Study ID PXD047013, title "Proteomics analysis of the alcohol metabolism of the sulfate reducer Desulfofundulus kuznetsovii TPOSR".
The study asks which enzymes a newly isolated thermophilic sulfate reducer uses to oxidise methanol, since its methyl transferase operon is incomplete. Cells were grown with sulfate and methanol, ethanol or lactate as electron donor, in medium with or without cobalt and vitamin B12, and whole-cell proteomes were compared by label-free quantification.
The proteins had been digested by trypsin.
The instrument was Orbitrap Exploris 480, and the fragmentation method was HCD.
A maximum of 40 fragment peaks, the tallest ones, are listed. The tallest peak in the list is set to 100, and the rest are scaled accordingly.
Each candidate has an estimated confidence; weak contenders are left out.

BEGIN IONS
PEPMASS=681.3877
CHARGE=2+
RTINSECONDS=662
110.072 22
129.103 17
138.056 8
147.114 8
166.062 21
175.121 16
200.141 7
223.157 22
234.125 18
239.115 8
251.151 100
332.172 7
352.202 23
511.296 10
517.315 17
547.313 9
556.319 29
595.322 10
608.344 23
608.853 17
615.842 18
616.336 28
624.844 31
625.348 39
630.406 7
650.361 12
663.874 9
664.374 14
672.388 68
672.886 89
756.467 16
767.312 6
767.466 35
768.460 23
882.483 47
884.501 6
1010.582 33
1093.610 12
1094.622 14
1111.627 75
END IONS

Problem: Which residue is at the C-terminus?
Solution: R, arginine.

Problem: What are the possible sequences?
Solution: LHTKDHLASLAR (0.99)

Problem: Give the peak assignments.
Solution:
- b2, 251.151
- prec-17^2, 672.886
- y10, 1111.627
- prec-18^2, 672.388
- y8, 882.483
- y11^2 13C, 625.348
- y7, 767.466
- y9, 1010.582
- y11^2, 624.844
- y10^2, 556.319
- y11-17^2, 616.336
- b3, 352.202
- a2, 223.157
- immonium H, 110.072
- y11-18^2, 615.842
- y5, 517.315
- y1, 175.121
- y10-17, 1094.622
- y10-18, 1093.610
- b5, 595.322
- y10-18^2, 547.313
- internal-HT, 239.115
- y6, 630.406